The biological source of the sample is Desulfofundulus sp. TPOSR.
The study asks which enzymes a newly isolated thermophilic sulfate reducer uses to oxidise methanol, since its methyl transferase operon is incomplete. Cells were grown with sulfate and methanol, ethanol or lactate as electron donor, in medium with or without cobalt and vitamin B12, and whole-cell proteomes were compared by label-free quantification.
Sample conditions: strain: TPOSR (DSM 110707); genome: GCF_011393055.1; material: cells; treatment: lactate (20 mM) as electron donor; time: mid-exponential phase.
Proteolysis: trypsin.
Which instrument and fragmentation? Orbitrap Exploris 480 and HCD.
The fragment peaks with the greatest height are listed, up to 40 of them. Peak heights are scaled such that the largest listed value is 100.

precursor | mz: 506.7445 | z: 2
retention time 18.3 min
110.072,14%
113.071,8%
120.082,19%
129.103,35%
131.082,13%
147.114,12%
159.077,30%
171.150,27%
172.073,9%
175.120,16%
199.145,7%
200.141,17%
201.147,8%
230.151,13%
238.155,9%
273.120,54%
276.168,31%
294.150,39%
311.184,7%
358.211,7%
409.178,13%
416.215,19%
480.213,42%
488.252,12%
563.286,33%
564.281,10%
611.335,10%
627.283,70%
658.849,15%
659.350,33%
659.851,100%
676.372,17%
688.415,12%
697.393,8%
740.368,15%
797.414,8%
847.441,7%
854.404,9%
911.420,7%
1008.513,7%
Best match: TGNLFADM(+15.99)K
Conf.: very strong, 99%
Modifications: oxidation on M8 | Formula: C43H69N11O15S | Precursor mass error: +4.8 ppm | Intensity explained: 53% | Cleavages seen: 7 of 8 | Protein: Heterodisulfide reductase subunit C (SAMN02745219_00998, A0A1M6DTW5) | Residues: 147-155 | Neutral mass: 1011.474 Da
What each peak is:
F immonium: 120.082
y1-H2O+: 129.103
a2+: 131.082
y1+: 147.114
b2+: 159.077
y2-CH4SO+: 230.151
b3+: 273.120
y2+: 294.150
y3+: 409.178
y4-CH4SO+: 416.215
y4+: 480.213
y5-CH4SO+: 563.286
y5+: 627.283
y6-CH4SO+: 676.372
y6+: 740.368
y7+: 854.404